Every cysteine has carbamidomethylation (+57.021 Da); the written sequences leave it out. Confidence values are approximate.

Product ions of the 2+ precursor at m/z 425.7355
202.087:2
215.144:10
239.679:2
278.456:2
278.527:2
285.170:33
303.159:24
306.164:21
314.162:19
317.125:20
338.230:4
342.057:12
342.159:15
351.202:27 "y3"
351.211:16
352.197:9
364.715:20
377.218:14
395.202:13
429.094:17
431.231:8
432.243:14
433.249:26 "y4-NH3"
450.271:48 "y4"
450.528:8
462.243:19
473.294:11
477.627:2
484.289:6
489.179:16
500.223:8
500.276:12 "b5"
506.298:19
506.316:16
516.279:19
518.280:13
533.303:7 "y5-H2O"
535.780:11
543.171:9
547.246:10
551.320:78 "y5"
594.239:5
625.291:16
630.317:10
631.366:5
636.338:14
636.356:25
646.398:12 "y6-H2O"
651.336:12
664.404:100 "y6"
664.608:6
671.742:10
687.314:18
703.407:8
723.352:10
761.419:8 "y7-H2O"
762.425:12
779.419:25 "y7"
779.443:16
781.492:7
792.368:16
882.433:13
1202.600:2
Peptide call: ADLTVGFK 0.99
Monoisotopic mass: 849.4596 Da
Bonds covered: 5 of 7
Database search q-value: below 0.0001
Source protein: Coenzyme Q-binding protein coq10, mitochondrial (coq10, Q9USM9)
Protein's organism: Schizosaccharomyces pombe
Precursor neutral mass: 849.456 Da

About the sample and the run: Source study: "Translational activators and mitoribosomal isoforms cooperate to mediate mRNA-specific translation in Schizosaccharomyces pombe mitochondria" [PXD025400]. The sample was obtained from Schizosaccharomyces pombe 927. Sample details: material: mitochondria; extract: anti-cMyc immunoprecipitate. Proteins were cut into peptides with trypsin. Recorded on timsTOF Pro.